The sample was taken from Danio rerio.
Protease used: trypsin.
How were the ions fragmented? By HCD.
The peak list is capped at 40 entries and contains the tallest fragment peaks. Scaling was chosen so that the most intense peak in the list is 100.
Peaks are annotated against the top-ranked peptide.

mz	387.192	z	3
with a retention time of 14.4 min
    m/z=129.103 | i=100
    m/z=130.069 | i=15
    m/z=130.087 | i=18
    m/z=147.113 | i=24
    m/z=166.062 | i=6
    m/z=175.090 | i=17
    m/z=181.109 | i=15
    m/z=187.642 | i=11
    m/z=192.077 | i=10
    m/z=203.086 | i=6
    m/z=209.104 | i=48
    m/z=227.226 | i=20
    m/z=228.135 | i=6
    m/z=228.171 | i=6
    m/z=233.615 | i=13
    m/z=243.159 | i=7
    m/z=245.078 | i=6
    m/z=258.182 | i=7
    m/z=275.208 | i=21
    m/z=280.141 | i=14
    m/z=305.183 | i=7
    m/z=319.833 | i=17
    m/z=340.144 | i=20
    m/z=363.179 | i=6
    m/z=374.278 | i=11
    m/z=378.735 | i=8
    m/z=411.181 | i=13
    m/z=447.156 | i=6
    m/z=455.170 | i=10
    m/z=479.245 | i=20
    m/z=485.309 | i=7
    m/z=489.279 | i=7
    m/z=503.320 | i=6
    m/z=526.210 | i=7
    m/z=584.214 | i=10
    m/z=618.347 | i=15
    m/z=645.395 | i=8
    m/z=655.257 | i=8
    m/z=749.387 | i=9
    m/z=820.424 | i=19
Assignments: 147.113: y1+ | 275.208: y2+ | 374.278: y3+ | 187.642: y3++ | 503.320: y4+ | 618.347: y5+ | 749.387: y6+ | 820.424: y7+ | 479.245: y8++ | 319.833: y8+++ | 203.086: b2+ | 340.144: b3+ | 411.181: b4+ | 129.103: y1-H2O+ | 130.087: y1-NH3+ | 258.182: y2-NH3+ | 485.309: y4-H2O+ | 243.159: y4-H2O++ | 175.090: a2+ | 280.141: int AHA | 447.156: int AMDE | 455.170: int HAMD
Top hit: MAHAMDEVKK - 99%
Modifications: none | Molecular formula: C48H82N14O15S2 | Cleavages seen: 8 of 9 | From protein: KH domain-containing, RNA-binding, signal transduction-associated protein 1 (khdrbs1a, Q6NW56) | Taxon: Danio rerio | Order taken from the database: M1-A2